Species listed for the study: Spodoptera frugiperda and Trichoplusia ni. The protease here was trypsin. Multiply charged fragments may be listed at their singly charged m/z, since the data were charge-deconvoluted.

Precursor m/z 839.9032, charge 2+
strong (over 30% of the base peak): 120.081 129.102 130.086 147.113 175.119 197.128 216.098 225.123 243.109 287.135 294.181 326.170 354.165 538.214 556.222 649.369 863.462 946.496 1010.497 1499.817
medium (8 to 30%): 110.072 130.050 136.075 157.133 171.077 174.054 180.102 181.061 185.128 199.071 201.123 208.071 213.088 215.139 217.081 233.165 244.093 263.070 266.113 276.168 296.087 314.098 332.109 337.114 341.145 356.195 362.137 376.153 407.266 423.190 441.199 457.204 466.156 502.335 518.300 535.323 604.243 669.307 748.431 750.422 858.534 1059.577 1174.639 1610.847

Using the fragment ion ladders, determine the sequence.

Neutral precursor mass: 1677.792 Da, from m/z 839.9032 at charge 2+.

y series from the C-terminal end, starting value H2O + H+ (19.018):
y1 147.113: +128.095 = K
y2 294.181: +147.068 = F
y3 407.266: +113.085 = L/I
y4 535.323: +128.057 = Q
y5 649.369: +114.046 = N
y6 748.431: +99.062 = V
y7 863.462: +115.031 = D
y8 1010.497: +147.035 = M(+15.99)
Delta (MH+ - last y): 668.30 = a gap (residues unknown)

The b ions, taken from the N-terminus, build up from a proton (1.007):
b 225.123: +224.116 = a gap (residues unknown)
b 354.165: +129.042 = E
b 441.199: +87.034 = S
b 556.222: +115.023 = D
b 669.307: +113.085 = L/I

So far the sequence reads [224.116 Da]ESDLM(+15.99)DVNQLFK, with masses in place of the unread parts. L = Leu or Ile.

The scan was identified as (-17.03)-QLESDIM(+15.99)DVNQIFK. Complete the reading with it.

224.116 Da is (-17.03)-QL, whose residues add up to 224.116.
The peptide's calculated mass is 1677.792 Da.

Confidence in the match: high
Ions assigned: 120.081 = F immonium | 129.102 = y1-18 | 130.086 = y1-17 | 147.113 = y1 | 197.128 = a2 | 199.071 = int(ES-18) | 217.081 = int(ES) | 225.123 = b2 | 243.109 = int(NQ) | 263.070 = int(M(+15.99)D) | 276.168 = y2-18 | 294.181 = y2 | 314.098 = int(ESD-18) | 326.170 = a3 | 332.109 = int(ESD) | 354.165 = b3 | 356.195 = int(NQI) | 362.137 = int(M(+15.99)DV) | 376.153 = int(DIM(+15.99)) | 407.266 = y3 | 423.190 = b4-18 | 441.199 = b4 | 457.204 = int(DVNQ) | 518.300 = y4-17 | 535.323 = y4 | 538.214 = b5-18 | 556.222 = b5 | 649.369 = y5 | 669.307 = b6 | 748.431 = y6 | 863.462 = y7 | 946.496 = y8-64 | 1010.497 = y8 | 1059.577 = y9-64